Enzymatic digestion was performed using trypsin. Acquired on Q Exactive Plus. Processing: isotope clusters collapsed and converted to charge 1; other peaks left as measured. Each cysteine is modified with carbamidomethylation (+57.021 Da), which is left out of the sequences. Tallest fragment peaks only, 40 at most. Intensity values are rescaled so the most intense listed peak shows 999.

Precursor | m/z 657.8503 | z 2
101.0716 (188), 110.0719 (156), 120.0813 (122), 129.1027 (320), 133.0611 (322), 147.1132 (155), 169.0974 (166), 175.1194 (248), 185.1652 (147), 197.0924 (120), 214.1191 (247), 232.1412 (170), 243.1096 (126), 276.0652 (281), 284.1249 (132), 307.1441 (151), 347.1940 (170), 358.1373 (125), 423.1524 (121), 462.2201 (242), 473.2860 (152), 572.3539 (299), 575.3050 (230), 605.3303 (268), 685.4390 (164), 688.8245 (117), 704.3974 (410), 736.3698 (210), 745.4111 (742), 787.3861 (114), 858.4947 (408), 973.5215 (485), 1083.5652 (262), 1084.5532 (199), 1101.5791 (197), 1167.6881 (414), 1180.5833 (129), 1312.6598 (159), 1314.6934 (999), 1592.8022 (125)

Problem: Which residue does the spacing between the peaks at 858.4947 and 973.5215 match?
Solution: The interval measures 115.0268 and matches aspartate (D), residue mass 115.0269.

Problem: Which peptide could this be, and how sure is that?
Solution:
* VNQDLGLLDAEK, probability 0.99

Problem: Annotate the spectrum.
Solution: 147.1132 -> y1, 347.1940 -> y3, 462.2201 -> y4, 575.3050 -> y5, 745.4111 -> y7, 858.4947 -> y8, 973.5215 -> y9, 1101.5791 -> y10, 214.1191 -> b2, 129.1027 -> y1-H2O, 1083.5652 -> y10-H2O, 1084.5532 -> y10-NH3, 197.0924 -> b2-NH3, 1314.6934 -> precursor, 358.1373 -> internal-NQD, 101.0716 -> immonium Q

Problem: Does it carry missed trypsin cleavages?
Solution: None present.

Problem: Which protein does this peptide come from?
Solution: Fumarate hydratase class II (fumC, A0A7H8UHD7), residues 58 to 69.